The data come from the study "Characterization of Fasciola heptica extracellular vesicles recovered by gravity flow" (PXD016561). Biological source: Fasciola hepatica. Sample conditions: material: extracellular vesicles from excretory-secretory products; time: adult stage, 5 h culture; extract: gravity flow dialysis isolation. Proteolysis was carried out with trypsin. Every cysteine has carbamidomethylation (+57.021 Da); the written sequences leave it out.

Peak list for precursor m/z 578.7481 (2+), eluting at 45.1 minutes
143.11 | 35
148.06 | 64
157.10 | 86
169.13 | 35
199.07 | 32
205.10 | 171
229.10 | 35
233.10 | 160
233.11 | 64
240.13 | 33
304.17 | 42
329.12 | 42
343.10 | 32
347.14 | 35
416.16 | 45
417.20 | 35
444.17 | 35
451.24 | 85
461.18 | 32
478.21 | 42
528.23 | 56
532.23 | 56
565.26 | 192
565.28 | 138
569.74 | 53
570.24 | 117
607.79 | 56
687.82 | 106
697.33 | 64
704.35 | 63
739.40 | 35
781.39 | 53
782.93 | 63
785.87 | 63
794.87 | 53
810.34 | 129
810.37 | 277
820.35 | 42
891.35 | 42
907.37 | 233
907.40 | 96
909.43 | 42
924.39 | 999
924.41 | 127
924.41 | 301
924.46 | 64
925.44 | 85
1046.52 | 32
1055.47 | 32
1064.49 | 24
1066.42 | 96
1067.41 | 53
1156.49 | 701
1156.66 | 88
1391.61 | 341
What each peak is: 924.39: y7+, 1156.49: p+, 810.37: y6+, 907.37: y7-NH3+, 565.26: y4+, 205.10: a2+, 233.10: b2+, 570.24: p-NH3++, 451.24: y3+, 528.23: y8++, 569.74: p-H2O++, 304.17: y2+, 347.14: b3+, 461.18: b4+
Plausible peptides:
1. TMNNMNFER	99%
Theoretical neutral mass: 1155.4801 Da | Bond coverage: 7 of 8 | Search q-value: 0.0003 | Source protein: Retinaldehyde binding protein (D915_003598, A0A2H1CIA4) | Organism: Fasciola hepatica